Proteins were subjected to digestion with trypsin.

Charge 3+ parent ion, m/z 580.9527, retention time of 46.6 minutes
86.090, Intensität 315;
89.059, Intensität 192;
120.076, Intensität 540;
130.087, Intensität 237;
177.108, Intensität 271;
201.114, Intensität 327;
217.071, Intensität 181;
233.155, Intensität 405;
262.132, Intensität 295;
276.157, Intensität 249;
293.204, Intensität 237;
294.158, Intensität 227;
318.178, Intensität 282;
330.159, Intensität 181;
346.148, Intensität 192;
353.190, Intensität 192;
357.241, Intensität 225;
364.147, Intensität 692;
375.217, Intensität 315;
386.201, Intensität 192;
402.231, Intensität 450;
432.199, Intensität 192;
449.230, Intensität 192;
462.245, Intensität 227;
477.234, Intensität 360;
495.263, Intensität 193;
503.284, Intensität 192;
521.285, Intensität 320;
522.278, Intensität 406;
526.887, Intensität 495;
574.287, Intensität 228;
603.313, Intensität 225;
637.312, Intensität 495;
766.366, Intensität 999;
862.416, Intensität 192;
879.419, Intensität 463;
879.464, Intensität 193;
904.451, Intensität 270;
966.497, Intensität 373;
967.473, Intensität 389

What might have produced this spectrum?
1. TDFILGQSLEDFLDK | confident

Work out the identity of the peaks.
130.087 (y1-NH3), 262.132 (y2), 364.147 (b3), 375.217 (y3), 386.201 (LGQS internal), 477.234 (b4), 522.278 (y4), 637.312 (y5), 766.366 (y6), 862.416 (b8), 966.497 (y8)

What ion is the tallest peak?
The peak at m/z 766.366 is the ion y6, which here means the last 6 residues (EDFLDK), charge 1+.

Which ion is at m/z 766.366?
It is y6 at m/z 766.366: the last 6 residues (EDFLDK), charge 1+.